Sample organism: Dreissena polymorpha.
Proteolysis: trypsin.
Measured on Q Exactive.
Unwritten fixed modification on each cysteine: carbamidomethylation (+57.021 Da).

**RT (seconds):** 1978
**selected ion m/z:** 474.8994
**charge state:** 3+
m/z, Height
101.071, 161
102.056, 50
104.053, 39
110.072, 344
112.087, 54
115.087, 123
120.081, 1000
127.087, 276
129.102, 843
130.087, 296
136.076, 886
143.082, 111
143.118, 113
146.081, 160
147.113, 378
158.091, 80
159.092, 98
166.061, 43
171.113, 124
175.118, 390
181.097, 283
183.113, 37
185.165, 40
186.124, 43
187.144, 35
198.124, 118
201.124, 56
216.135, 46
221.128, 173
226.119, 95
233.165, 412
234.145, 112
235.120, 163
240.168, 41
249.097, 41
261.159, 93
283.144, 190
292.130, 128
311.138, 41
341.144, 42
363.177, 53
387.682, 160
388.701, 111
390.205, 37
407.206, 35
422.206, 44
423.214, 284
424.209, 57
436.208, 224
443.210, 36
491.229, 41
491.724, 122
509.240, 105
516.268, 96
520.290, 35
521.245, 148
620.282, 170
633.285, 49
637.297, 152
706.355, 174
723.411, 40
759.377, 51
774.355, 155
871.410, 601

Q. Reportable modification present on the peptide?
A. Modifications to report: none.

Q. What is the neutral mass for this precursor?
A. A neutral mass of 1421.676 Da follows from (m/z − 1.00728) × 3.

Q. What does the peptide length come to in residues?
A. Residues: 12.

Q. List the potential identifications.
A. {"LFYQPHQSGMSK": "firm, 99%"}

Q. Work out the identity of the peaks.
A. Imm-Q 101.071; Imm-M 104.053; Imm-H 110.072; Imm-F 120.081; y1-H2O 129.102; y1-NH3 130.087; Imm-Y 136.076; y1 147.113; internal-QP-CO 198.124; y2-H2O 216.135; internal-QP 226.119; a2 233.165; y2 234.145; internal-PH 235.120; b2 261.159; internal-FY-CO 283.144; internal-YQ 292.130; internal-FY 311.138; internal-QPH 363.177; y7++ 387.682; y4 422.206; y8++ 436.208; y5-H2O 491.229; y9-NH3++ 491.724; y5 509.240; b9-NH3++ 521.245; y6 637.297; y7 774.355; y8 871.410

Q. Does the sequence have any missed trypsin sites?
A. No, none.

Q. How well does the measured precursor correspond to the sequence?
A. The calculated m/z is 474.8993, so the error is +0.1 ppm.

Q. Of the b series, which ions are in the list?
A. b2.

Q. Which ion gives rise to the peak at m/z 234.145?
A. Peak m/z 234.145 -> y2: the last 2 residues (SK), charge 1+.